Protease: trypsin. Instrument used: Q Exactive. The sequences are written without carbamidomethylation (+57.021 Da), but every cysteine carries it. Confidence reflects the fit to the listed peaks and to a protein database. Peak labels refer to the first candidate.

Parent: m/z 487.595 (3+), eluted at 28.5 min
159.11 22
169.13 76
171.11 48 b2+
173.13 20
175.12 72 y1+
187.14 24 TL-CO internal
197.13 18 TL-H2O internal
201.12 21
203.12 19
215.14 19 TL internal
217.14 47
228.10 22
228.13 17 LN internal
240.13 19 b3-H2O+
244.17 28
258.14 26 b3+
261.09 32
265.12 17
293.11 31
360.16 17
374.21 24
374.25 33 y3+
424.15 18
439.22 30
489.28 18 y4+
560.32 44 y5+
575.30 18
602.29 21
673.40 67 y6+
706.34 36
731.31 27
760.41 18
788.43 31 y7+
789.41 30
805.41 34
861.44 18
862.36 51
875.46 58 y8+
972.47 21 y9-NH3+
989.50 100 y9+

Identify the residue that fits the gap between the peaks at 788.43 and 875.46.
With a residue mass of 87.03, serine (S) matches the gap of 87.03.

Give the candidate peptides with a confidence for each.
LGSTLNSDLADKAR (99%)

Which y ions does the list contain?
y1, y3, y4, y5, y6, y7, y8 and y9.

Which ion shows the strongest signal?
m/z 989.50 represents y9+, namely the last 9 residues (NSDLADKAR), charge 1+.

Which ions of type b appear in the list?
b2 and b3.

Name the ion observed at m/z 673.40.
The ion at m/z 673.40 is y6+, corresponding to the last 6 residues (LADKAR), charge 1+.